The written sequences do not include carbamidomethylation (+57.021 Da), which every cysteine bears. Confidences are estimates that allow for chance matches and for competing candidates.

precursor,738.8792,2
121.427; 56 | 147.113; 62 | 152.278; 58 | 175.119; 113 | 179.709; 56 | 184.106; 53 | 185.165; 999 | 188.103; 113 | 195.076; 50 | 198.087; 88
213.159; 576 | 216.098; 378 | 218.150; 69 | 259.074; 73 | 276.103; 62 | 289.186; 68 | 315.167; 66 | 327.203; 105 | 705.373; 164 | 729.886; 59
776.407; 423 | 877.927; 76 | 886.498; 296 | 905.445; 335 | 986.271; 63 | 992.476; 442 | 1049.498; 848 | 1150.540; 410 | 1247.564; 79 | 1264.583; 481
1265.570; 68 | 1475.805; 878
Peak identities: 175.12 (y1 +R), 705.37 (y6), 776.41 (y7 +A), 905.45 (y8 +E), 992.48 (y9 +S), 1049.50 (y10 +G), 1150.54 (y11 +T), 1264.58 (y12 +N), 213.16 (b2 +LV), 327.20 (b3 +N), 1247.56 (y12-17), 185.17 (a2), 188.10 (int. NT-28), 198.09 (int. NT-18), 216.10 (int. NT), 315.17 (int. VNT)
Peptide call: LVNTGSEATMNAIR (high, 99%)
PTMs: none
Formula: C60H105N19O22S
Calculated mass: 1475.7402 Da
Precursor mass error: +2.4 ppm
Bonds covered: 8 of 13
Taxon: Nitrososphaera viennensis
Residues the ladder does not order: L1-V2, T9-I13

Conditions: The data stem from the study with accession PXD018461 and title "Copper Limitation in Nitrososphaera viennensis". The sample derives from Nitrososphaera viennensis EN76. Experimental condition: strain: EN76; material: cells; treatment: copper limitation (TETA chelator); time: 13 days; extract: TRIzol protein extract. The proteins had been digested by trypsin. The spectra were recorded on Q Exactive Plus. Charge deconvolution was applied to those fragments whose charge was readable.